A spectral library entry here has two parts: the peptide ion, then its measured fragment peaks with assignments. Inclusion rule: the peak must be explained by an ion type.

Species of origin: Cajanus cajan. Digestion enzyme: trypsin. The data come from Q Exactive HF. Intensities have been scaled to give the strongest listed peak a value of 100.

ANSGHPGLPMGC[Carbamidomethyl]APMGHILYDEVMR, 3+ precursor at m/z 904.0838
155.081 13% [int PG] | 167.093 12% [int GH-CO] | 175.119 19% [y1+] | 195.088 10% [int GH] | 286.121 11% [int PMG] | 405.226 12% [y3+] |
439.204 60% [a5+] | 467.199 63% [b5+] | 517.190 11% [int PMGC[Carbamidomethyl]A] | 534.270 41% [y4+] | 536.263 12% [int PMGHI] | 649.295 14% [y5+] |
706.365 17% [a8+] | 730.854 25% [y12++] | 734.357 38% [b8+] | 812.359 47% [y6+] | 836.860 14% [b17++] | 874.897 9% [y15++] |
925.444 100% [y7+] | 988.945 51% [y17++] | 1038.528 64% [y8+] | 1122.524 32% [y20++] | 1175.586 21% [y9+] | 1179.498 10% [b12+] |
1222.546 11% [a13+] | 1232.609 33% [y10+] | 1250.541 22% [b13+] | 1363.648 13% [y11+] | 1460.700 84% [y12+] | 1531.738 17% [y13+] |
1535.656 14% [b16+] | 1748.782 12% [y15+]
Assignment confidence: almost certain, 99%

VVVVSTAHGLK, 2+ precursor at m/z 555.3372
147.113 5% [y1+] | 171.149 100% [a2+] | 195.088 5% [int HG] | 199.144 77% [b2+] | 298.212 17% [b3+] | 317.218 11% [y3+] |
397.183 5% [int STAH] | 454.277 21% [y4+] | 525.315 8% [y5+] | 626.362 10% [y6+] | 695.379 5% [y7-H2O+] | 713.393 68% [y7+] |
794.449 7% [y8-H2O+] | 812.462 51% [y8+] | 893.518 5% [y9-H2O+] | 911.530 66% [y9+] | 1010.595 6% [y10+]
Assignment confidence: almost certain, 99%

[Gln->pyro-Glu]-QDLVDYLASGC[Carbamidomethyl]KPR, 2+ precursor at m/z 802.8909
136.076 37% [immonium Y] | 175.119 12% [y1+] | 272.171 12% [y2+] | 340.150 21% [b3+] | 411.224 21% [a4+] | 439.220 33% [b4+] |
526.271 6% [y9++] | 554.246 49% [b5+] | 583.784 7% [y10++] | 617.320 13% [y5+] | 704.354 40% [y6+] | 717.308 9% [b6+] |
775.389 100% [y7+] | 888.471 64% [y8+] | 1051.536 28% [y9+] | 1166.567 53% [y10+]
Assignment confidence: almost certain, 99%

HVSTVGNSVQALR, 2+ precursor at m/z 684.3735
175.119 12% [y1+] | 209.140 63% [a2+] | 237.134 33% [b2+] | 324.166 2% [b3+] | 673.396 2% [y6+] | 675.861 3% [prec-NH3++] |
787.445 3% [y7+] | 844.462 17% [y8+] | 943.534 10% [y9+] | 1044.581 11% [y10+] | 1113.602 3% [y11-H2O+] | 1131.611 100% [y11+] |
1230.681 19% [y12+]
Assignment confidence: almost certain, 99%